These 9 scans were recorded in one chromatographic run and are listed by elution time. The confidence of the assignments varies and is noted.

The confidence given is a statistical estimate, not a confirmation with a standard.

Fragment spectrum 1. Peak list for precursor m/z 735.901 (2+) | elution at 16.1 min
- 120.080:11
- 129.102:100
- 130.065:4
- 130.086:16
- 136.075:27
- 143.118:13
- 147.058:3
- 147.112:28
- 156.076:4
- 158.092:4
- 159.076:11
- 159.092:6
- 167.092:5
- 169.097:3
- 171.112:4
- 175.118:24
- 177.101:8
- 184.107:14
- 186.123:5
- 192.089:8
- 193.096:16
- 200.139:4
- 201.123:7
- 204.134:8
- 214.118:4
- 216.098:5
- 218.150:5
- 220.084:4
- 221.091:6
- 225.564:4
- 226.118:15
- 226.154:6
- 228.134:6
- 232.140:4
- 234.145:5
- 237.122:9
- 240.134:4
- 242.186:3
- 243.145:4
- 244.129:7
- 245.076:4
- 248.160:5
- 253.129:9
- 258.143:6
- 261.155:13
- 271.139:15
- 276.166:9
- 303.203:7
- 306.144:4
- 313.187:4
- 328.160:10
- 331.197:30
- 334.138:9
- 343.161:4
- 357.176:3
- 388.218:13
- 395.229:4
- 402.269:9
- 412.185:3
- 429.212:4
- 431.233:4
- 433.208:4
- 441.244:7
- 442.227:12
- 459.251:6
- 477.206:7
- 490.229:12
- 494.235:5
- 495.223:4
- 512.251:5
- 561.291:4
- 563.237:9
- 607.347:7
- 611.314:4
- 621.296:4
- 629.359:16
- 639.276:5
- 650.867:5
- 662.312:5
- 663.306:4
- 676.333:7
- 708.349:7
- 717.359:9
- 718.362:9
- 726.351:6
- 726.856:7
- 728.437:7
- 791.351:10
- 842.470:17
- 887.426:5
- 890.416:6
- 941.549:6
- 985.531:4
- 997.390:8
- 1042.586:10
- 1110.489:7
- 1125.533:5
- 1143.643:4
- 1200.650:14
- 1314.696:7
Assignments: 147.112 -> y1 +K; 234.145 -> y2 +S; 331.197 -> y3 +P; 459.251 -> y4 +Q; 629.359 -> y6 +GI; 842.470 -> y8 +NV; 1042.586 -> y10 +TV; 1143.643 -> y11 +T; 1200.650 -> y12 +G; 1314.696 -> y13 +N; 271.139 -> b2 +(cam)-VN; 328.160 -> b3 +G; 429.212 -> b4 +T; 130.086 -> y1-NH3; 313.187 -> y3-H2O; 441.244 -> y4-H2O; 442.227 -> y4-NH3; 253.129 -> b2-H2O; 412.185 -> b4-NH3; 611.314 -> b6-H2O; 129.102 -> a1; 243.145 -> a2
Interpretation: (cam)-VNGTTVNVGIQPSK
Conf.: 85%
PTMs: carbamidomethylation on the N-terminus; Chemical formula: C62H107N19O22; Calculated monoisotopic mass: 1469.7838 Da; Bond coverage: 10 of 13; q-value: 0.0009

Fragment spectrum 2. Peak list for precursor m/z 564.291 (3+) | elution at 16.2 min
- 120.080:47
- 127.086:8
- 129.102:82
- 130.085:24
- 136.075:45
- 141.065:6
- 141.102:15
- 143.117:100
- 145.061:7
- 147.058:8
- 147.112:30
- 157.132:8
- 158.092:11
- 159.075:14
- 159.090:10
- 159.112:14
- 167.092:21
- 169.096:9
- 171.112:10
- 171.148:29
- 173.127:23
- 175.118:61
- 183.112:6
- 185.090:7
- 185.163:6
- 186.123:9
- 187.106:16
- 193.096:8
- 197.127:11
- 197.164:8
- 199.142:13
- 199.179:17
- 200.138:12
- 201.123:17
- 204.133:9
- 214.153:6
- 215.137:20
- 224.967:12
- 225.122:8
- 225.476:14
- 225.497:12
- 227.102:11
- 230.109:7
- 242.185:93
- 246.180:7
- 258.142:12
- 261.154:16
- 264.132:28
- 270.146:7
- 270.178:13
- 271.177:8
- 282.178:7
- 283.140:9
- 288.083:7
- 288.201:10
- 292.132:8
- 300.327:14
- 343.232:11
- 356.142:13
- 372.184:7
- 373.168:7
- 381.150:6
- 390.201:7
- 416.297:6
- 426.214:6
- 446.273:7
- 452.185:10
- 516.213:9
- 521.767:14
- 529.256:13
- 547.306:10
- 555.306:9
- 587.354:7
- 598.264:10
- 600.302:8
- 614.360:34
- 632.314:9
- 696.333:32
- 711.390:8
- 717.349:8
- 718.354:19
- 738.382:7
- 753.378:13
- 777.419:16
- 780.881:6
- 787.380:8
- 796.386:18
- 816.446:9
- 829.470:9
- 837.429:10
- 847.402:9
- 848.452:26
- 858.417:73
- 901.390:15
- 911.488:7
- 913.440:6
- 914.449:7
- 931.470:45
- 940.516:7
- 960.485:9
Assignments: 175.118 -> y1 +R; 446.273 -> y4 +TVA; 614.360 -> y6 +PA; 777.419 -> y7 +Y; 848.452 -> y8 +A; 521.767 -> y9^2 +H(cam); 696.333 -> y12^2 +YGE; 796.386 -> y14^2 +SI; 187.106 -> b2 +VS; 914.449 -> b8; 158.092 -> y1-NH3; 787.380 -> y14-H2O^2; 169.096 -> b2-H2O; 282.178 -> b3-H2O; 159.112 -> a2; 381.150 -> int. GEH(cam); 452.185 -> int. GEH(cam)A; 136.075 -> Imm-Y
Interpretation: VSIYGEH(cam)AYPATVAR
Conf.: 70%

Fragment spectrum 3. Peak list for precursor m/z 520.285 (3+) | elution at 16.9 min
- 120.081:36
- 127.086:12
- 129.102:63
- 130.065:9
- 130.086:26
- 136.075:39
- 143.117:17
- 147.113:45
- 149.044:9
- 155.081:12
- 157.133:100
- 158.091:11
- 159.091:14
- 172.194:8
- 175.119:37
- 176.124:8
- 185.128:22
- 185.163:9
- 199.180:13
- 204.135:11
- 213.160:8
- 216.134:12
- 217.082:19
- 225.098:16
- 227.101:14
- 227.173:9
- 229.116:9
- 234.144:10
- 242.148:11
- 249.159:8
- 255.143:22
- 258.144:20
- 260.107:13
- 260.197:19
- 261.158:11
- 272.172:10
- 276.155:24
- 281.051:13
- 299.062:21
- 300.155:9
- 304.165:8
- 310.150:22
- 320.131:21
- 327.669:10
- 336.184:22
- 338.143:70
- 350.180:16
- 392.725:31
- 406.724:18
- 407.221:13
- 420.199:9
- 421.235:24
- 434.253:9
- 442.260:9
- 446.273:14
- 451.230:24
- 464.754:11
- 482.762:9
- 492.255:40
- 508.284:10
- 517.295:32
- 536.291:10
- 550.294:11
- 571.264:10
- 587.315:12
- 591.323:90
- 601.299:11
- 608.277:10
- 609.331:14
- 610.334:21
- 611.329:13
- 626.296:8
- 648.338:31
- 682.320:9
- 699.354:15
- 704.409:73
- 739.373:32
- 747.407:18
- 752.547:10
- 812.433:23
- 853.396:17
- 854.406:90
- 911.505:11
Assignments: 147.113 -> y1 +K; 276.155 -> y2 +E; 517.295 -> y5 +GAI; 648.338 -> y6 +M; 747.407 -> y7 +V; 536.291 -> b4; 699.354 -> b5 +Y; 350.180 -> b5^2; 812.433 -> b6 +L; 406.724 -> b6^2; 911.505 -> b7 +V; 550.294 -> b9^2 +MG; 129.102 -> y1-H2O; 130.086 -> y1-NH3; 258.144 -> y2-H2O; 442.260 -> y4-H2O; 420.199 -> b3-NH3; 682.320 -> b5-NH3; 242.148 -> int. GAI; 260.107 -> int. MGA; 571.264 -> int. NH(cam)VY; 136.075 -> Imm-Y
Interpretation: KNH(cam)VYLVMGAIEK
Conf.: 65%
Close rivals: (cam)-KNHVYLVMGAIEK (5%)
Too few site-determining ions to place the modification firmly.

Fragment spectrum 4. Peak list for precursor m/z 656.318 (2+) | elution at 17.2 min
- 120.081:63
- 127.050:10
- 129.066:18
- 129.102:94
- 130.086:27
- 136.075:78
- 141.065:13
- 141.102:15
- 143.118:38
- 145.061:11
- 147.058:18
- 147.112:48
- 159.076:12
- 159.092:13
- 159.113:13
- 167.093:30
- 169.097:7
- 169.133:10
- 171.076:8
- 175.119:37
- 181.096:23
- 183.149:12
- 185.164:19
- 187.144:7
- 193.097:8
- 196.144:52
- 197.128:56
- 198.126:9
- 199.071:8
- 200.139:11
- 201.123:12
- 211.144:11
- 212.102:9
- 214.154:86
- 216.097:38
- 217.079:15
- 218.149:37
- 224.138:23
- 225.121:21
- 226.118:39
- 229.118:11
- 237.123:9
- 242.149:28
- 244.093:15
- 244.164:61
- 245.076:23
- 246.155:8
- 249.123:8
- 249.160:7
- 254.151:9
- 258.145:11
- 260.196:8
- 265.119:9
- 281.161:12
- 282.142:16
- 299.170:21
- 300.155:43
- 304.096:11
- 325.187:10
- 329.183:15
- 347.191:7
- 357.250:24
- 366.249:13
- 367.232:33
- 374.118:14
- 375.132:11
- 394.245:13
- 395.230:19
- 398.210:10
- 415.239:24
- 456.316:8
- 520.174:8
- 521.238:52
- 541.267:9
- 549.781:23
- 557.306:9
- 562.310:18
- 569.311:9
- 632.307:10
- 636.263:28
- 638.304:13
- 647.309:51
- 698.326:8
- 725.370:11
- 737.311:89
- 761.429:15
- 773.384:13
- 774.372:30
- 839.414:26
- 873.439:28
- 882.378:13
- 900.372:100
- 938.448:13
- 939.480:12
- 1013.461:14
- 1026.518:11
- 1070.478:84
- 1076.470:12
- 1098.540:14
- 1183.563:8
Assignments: 147.112 -> y1 +K; 218.149 -> y2 +A; 347.191 -> y3 +E; 521.238 -> y4 +C(pam); 636.263 -> y5 +D; 737.311 -> y6 +T; 900.372 -> y7 +Y; 1013.461 -> y8 +L; 1070.478 -> y9 +G; 1183.563 -> y10 +L; 242.149 -> b2 +QL; 299.170 -> b3 +G; 129.102 -> y1-H2O; 130.086 -> y1-NH3; 200.139 -> y2-H2O; 201.123 -> y2-NH3; 329.183 -> y3-H2O; 224.138 -> b2-H2O; 225.121 -> b2-NH3; 281.161 -> b3-H2O; 282.142 -> b3-NH3; 394.245 -> b4-H2O; 395.230 -> b4-NH3; 557.306 -> b5-H2O; 773.384 -> b7-H2O; 1076.470 -> b9-H2O; 214.154 -> a2; 647.309 -> parent-H2O^2; 237.123 -> int. YT-CO; 265.119 -> int. YT; 304.096 -> int. C(pam)E; 375.132 -> int. C(pam)EA; 136.075 -> Imm-Y
Interpretation: QLGLYTDC(pam)EAK
Conf.: 90%
PTMs: propionamide on C8; Chemical formula: C56H90N14O20S; Calculated monoisotopic mass: 1310.6177 Da; Bond coverage: 10 of 10; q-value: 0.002

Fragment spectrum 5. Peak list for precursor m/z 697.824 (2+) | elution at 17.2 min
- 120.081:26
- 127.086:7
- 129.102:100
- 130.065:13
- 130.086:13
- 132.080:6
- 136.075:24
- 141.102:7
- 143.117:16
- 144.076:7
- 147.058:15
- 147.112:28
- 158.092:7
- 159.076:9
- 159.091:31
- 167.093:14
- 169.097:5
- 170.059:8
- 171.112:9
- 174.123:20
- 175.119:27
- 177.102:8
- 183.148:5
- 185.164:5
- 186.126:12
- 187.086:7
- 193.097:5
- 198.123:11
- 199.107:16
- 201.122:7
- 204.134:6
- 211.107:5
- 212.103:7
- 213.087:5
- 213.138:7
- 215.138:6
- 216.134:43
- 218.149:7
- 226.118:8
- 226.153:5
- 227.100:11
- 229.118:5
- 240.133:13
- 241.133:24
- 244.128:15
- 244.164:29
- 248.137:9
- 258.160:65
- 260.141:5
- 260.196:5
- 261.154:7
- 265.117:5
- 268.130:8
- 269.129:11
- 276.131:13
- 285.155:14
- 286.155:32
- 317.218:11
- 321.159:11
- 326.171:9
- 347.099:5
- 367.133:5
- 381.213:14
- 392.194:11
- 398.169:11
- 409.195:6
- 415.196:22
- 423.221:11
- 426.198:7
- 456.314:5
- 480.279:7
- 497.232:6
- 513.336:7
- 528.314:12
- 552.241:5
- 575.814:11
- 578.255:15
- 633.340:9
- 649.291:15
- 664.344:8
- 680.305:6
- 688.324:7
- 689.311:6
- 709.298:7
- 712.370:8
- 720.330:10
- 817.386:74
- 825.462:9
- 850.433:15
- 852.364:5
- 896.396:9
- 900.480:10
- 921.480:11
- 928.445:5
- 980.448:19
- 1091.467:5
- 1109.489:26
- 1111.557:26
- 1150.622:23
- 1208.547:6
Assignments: 147.112 -> y1 +K; 321.159 -> y2 +C(pam); 392.194 -> y3 +A; 649.291 -> y6 +AGE; 720.330 -> y7 +A; 409.195 -> y8^2 +P; 980.448 -> y9 +Y; 1109.489 -> y10 +E; 1208.547 -> y11 +V; 286.155 -> b2 +WV; 415.196 -> b3 +E; 578.255 -> b4 +Y; 817.386 -> b7 +PAA; 129.102 -> y1-H2O; 130.086 -> y1-NH3; 1091.467 -> y10-H2O; 258.160 -> a2; 689.311 -> parent-NH3^2; 240.133 -> int. PAA; 426.198 -> int. PAAGE; 497.232 -> int. PAAGEA; 136.075 -> Imm-Y; 159.091 -> Imm-W
Interpretation: WVEYPAAGEAC(pam)K
Conf.: 75%

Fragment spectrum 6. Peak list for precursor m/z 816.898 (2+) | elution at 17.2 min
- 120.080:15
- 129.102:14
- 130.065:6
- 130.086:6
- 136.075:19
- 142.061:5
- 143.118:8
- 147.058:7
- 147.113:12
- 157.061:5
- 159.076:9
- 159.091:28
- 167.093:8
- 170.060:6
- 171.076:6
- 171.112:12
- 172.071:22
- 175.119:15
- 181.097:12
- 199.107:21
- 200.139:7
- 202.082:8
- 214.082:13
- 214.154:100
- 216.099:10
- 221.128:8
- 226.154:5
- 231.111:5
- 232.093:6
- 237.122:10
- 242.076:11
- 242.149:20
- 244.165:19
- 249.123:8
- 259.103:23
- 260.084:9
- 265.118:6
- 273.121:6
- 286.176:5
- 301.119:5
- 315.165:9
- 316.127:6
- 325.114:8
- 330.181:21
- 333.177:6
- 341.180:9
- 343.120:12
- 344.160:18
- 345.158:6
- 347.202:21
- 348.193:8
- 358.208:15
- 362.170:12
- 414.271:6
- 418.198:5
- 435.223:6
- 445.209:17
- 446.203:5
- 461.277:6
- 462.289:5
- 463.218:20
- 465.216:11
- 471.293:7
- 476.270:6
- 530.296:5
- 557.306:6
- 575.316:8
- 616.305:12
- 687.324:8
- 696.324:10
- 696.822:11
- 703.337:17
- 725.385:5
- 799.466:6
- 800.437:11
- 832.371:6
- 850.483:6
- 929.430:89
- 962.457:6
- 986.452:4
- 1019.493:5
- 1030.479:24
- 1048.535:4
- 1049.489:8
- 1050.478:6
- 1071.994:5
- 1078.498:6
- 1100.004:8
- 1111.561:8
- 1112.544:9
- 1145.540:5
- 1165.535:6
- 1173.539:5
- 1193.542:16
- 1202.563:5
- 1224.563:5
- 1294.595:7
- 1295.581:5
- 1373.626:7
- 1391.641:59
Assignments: 175.119 -> y1 +R; 347.202 -> y3 +AT; 616.305 -> y6 +PGD; 703.337 -> y7 +S; 832.371 -> y8 +E; 929.430 -> y9 +P; 465.216 -> y9^2; 1030.479 -> y10 +T; 1193.542 -> y11 +Y; 1294.595 -> y12 +T; 1391.641 -> y13 +P; 696.324 -> y13^2; 242.149 -> b2 +(cam)-AL; 330.181 -> y3-NH3; 445.209 -> y4-NH3; 1373.626 -> y13-H2O; 687.324 -> y13-H2O^2; 214.154 -> a2; 171.112 -> int. PT-CO; 181.097 -> int. PT-H2O; 199.107 -> int. PT; 237.122 -> int. TY-CO; 265.118 -> int. TY; 344.160 -> int. PTY-H2O; 362.170 -> int. PTY; 463.218 -> int. PTYT; 136.075 -> Imm-Y; 696.822 -> y13^2 13C
Interpretation: (cam)-ALPTYTPESPGDATR
Conf.: 70%

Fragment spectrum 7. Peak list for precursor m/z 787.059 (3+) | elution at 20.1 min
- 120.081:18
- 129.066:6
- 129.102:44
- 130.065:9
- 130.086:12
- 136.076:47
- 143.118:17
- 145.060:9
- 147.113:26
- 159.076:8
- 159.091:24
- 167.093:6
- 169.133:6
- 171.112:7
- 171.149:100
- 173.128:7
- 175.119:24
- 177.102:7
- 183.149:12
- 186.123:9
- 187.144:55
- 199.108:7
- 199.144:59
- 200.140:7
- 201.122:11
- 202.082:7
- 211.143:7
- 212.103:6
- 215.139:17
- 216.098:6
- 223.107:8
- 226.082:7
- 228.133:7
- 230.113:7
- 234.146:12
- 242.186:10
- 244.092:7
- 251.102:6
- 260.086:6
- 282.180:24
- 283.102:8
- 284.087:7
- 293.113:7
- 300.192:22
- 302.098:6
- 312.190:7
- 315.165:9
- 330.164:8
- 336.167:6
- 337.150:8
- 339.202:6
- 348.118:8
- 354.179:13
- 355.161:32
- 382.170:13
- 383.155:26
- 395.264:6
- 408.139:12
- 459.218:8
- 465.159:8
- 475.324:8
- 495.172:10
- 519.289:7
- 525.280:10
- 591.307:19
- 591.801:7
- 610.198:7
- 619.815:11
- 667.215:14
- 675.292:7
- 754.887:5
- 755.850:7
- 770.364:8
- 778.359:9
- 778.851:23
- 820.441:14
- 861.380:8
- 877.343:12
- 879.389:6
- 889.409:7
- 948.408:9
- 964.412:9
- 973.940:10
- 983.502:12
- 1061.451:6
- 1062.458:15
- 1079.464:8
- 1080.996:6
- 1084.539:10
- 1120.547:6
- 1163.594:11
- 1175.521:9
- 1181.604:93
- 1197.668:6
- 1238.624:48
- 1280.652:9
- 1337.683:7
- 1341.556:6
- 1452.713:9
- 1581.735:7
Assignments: 147.113 -> y1 +K; 475.324 -> y4 +SLK; 820.441 -> y7 +SEE; 983.502 -> y8 +Y; 1084.539 -> y9 +T; 1181.604 -> y10 +P; 591.307 -> y10^2; 1280.652 -> y11 +V; 1452.713 -> y12 +D(cam); 1581.735 -> y13 +E; 973.940 -> y16^2 +DSY; 1080.996 -> y18^2 +TI; 199.144 -> b2 +VV; 300.192 -> b3 +T; 129.102 -> y1-H2O; 130.086 -> y1-NH3; 1163.594 -> y10-H2O; 282.180 -> b3-H2O; 395.264 -> b4-H2O; 171.149 -> a2; 330.164 -> int. TID; 465.159 -> int. YED(cam); 495.172 -> int. DSYE; 136.076 -> Imm-Y
Interpretation: VVTIDSYED(cam)VPTYSEESLKK
Conf.: 55%
Close rivals: VVTID(cam)SYEDVPTYSEESLKK (10%); VVTIDSYE(cam)DVPTYSEESLKK (10%)
Too few site-determining ions to place the modification firmly.

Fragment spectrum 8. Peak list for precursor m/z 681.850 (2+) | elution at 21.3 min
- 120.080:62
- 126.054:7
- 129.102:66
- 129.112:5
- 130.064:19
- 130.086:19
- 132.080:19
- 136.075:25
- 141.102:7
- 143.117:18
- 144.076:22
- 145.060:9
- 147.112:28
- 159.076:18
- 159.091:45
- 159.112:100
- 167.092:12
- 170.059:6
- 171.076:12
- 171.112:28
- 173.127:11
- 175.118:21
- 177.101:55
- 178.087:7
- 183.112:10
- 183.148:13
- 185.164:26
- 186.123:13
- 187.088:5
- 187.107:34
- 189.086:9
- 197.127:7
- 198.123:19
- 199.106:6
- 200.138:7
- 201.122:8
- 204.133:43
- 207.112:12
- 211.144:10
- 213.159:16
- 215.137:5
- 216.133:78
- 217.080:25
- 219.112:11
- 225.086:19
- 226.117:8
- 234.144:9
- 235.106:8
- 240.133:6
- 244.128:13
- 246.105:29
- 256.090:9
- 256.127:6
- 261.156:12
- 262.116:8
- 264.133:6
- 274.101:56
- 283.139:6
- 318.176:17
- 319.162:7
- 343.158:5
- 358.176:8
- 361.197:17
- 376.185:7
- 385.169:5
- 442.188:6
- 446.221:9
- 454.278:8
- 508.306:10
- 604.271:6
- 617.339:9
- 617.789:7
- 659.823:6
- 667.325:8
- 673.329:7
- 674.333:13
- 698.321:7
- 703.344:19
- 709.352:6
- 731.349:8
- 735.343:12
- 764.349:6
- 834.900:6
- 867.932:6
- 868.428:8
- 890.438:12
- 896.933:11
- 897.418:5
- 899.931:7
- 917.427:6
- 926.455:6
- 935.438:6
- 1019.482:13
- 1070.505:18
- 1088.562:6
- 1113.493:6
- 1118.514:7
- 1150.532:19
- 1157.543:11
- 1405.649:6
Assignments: 147.112 -> y1 +K; 454.278 -> y3 +H(cam)L; 617.339 -> y4 +Y; 890.438 -> y6 +SW; 1019.482 -> y7 +E; 1150.532 -> y8 +M; 213.159 -> b2 +VL; 129.102 -> y1-H2O; 130.086 -> y1-NH3; 185.164 -> a2; 673.329 -> parent-NH3^2; 136.075 -> Imm-Y; 159.091 -> Imm-W
Interpretation: VLMESWYH(cam)LK
Conf.: 40%

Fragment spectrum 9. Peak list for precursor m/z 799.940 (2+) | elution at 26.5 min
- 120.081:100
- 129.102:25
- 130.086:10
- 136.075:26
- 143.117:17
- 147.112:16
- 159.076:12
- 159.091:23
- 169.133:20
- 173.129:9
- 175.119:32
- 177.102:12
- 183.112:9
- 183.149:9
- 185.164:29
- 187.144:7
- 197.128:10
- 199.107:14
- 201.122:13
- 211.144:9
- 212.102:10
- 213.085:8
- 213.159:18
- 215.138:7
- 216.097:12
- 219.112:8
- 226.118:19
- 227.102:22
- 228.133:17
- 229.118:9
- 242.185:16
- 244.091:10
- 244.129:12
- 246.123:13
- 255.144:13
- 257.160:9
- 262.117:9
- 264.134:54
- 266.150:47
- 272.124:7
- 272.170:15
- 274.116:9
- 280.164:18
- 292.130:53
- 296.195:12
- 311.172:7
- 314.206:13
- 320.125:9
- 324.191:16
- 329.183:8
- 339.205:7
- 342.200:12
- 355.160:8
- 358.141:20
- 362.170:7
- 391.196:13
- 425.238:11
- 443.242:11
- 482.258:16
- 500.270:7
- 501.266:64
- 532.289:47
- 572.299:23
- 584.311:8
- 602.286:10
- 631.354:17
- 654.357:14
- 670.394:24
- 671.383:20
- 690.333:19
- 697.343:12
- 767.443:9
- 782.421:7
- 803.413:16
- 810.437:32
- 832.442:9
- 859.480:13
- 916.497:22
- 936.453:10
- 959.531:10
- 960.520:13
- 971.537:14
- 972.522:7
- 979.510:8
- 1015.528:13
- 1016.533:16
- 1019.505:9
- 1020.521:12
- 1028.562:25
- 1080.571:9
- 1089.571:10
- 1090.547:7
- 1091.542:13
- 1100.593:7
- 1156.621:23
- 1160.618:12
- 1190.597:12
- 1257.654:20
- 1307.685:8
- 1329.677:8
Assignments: 175.119 -> y1 +R; 654.357 -> y6; 767.443 -> y7 +I; 971.537 -> y9 +GF; 1028.562 -> y10 +G; 1156.621 -> y12 +GA; 1257.654 -> y13 +T; 229.118 -> b2 +(fo)-IS; 342.200 -> b3 +I; 443.242 -> b4 +T; 500.270 -> b5 +G; 1016.533 -> b11; 324.191 -> b3-H2O; 425.238 -> b4-H2O; 482.258 -> b5-H2O; 201.122 -> a2; 314.206 -> a3; 262.117 -> int. GGF; 120.081 -> Imm-F
Interpretation: (fo)-ISITGAGGFIASHIAR
Conf.: 60%
Close rivals: IS(fo)ITGAGGFIASHIAR (5%)
Too few site-determining ions to place the modification firmly.

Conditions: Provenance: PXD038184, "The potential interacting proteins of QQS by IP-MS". Derived from Arabidopsis thaliana. Conditions of this sample: material: anthers; time: flower stage 12-15; extract: immunoprecipitate. Protein digestion was performed with trypsin. The peptide ions were fragmented by HCD; the mass spectrometer was LTQ.